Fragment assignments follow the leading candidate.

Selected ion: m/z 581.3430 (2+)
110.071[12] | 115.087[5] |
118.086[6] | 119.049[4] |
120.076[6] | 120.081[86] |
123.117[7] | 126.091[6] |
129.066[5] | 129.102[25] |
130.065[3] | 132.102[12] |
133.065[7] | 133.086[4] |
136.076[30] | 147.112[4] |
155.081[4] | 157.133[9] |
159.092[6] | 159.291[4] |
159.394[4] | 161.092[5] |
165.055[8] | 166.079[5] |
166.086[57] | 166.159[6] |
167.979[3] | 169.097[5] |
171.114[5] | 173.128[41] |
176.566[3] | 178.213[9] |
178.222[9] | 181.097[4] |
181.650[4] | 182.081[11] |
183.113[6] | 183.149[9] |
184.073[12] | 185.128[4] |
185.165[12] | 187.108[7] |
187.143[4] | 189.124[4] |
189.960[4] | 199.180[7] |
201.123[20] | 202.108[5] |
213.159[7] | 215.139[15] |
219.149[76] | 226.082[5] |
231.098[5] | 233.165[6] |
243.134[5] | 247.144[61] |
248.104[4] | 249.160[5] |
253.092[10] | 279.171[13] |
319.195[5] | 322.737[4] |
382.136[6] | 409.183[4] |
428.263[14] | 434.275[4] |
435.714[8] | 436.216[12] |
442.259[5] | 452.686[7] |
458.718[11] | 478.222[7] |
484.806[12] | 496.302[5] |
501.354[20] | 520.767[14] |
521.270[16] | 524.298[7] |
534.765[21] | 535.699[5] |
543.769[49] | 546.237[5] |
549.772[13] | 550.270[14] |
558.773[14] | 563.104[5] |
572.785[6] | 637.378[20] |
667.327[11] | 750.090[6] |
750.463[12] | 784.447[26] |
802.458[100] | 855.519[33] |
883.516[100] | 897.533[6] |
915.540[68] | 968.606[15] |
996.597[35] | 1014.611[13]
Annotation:
y1	166.09
y2	279.17
y7	802.46
y8	915.54
y9	1014.61
b2	247.14
b7	784.45
b8	883.52
b8²⁺	442.26
b9	996.60
a2	219.15
a8	855.52
a9	968.61
internal-VI-CO	185.17
internal-VI	213.16
internal-PRGNVL	637.38
imm F	120.08
Peptide call: FVIPRGNVLF
Est. probability: 0.99
Mods: none | Molecular formula: C57H88N14O12 | Precursor mass error: +0.7 ppm | Matched intensity: 49% | Cleavages seen: 6 of 9 | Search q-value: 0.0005 | Protein match: Nicotinamide phosphoribosyltransferase (NAMPT, P43490) | Position in protein: 123-132 | Species: Homo sapiens | Measured neutral mass: 1160.671 Da

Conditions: The sample comes from Homo sapiens. No enzymatic digestion preceded the measurement of these peptides. Note that the data were acquired on Orbitrap Fusion Lumos with HCD fragmentation.